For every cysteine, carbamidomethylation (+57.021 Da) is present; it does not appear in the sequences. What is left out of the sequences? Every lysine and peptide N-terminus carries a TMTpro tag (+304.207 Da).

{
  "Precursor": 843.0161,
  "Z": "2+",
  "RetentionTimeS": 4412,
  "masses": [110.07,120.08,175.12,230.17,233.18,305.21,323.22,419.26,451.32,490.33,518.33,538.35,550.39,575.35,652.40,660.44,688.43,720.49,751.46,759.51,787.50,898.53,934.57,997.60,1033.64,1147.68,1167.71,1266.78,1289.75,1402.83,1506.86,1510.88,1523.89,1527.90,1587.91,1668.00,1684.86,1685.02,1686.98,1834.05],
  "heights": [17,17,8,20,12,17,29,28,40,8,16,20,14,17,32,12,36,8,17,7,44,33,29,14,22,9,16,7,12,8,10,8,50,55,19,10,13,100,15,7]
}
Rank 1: NVGLVFVNSK (very strong, 99%)
Modified residues: only the fixed ones; Formula: C65[13C]14H131N15[15N]4O20; Calculated monoisotopic mass: 1684.0169 Da; Mass error: +0.5 ppm; Explained intensity: 63%; Cleavages seen: 9 of 9; Precursor neutral mass: 1684.018 Da; Stretches of unproven order: none
Ions assigned:
imm(F): 120.08
whole tag: 305.21
b1: 419.26
y1: 451.32
a2: 490.33
b2: 518.33
y2: 538.35
b3: 575.35
y3: 652.40
a4: 660.44
b4: 688.43
y4: 751.46
a5: 759.51
b5: 787.50
y5: 898.53
b6: 934.57
y6: 997.60
b7: 1033.64
b8: 1147.68
y8: 1167.71
y9: 1266.78
parent: 1685.02

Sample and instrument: The origin of the sample is Rattus norvegicus. Sample details: material: hippocampus; time: aged (70 weeks old at start); tmt mix: ethanol gavage and water gavage rats; fraction: 19. The protease used was trypsin. Measurements were performed with Q Exactive HF as the instrument.